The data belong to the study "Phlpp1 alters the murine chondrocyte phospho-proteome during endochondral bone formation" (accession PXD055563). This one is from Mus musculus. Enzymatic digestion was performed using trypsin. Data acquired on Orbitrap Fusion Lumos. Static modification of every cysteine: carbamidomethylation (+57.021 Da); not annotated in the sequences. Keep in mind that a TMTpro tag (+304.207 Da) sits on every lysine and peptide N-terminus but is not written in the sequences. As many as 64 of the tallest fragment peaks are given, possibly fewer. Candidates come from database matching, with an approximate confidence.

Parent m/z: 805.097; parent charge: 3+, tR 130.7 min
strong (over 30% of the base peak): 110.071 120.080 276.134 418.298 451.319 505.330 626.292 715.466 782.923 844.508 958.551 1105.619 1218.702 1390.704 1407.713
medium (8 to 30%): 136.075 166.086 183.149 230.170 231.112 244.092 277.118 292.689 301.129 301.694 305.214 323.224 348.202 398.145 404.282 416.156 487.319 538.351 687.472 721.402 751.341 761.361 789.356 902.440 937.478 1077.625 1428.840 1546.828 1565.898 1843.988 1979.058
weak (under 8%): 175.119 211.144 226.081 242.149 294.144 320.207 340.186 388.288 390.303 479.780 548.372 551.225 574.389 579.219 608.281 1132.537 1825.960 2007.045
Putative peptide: LSPIENFLPLHYDYLQF
Confidence: 99%
PTMs: only the fixed ones
Formula: C111[13C]7H170N22[15N]2O30
Calculated monoisotopic mass: 2412.2690 Da
Explained intensity: 64%
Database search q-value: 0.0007
Source protein: Prolyl 3-hydroxylase 2 (P3h2, Q8CG71)
Taxon: Mus musculus
Measured neutral mass: 2412.269 Da
Termini: one end was not made by the enzyme
Stretches of unproven order: P3-I4, P9-L10, Y12-D13
Ions assigned:
- 166.086: y1 +F
- 294.144: y2 +Q
- 418.298: b1 +L
- 505.330: b2 +S
- 715.466: b4 +PI
- 844.508: b5 +E
- 958.551: b6 +N
- 1105.619: b7 +F
- 1218.702: b8 +L
- 1428.840: b10 +PL
- 1565.898: b11 +H
- 1843.988: b13 +YD
- 2007.045: b14 +Y
- 276.134: y2-H2O
- 277.118: y2-NH3
- 487.319: b2-H2O
- 390.303: a1
- 574.389: a3
- 687.472: a4
- 1077.625: a7
- 1979.058: a14
- 183.149: internal PI-CO
- 211.144: internal PI
- 226.081: internal EN-H2O
- 242.149: internal LQ
- 244.092: internal EN
- 301.129: internal HY
- 340.186: internal PIE
- 348.202: internal PLH
- 416.156: internal HYD
- 579.219: internal HYDY
- 626.292: internal PLHYD
- 789.356: internal PLHYDY
- 110.071: immonium H
- 120.080: immonium F
- 136.075: immonium Y
- 305.214: cleaved tag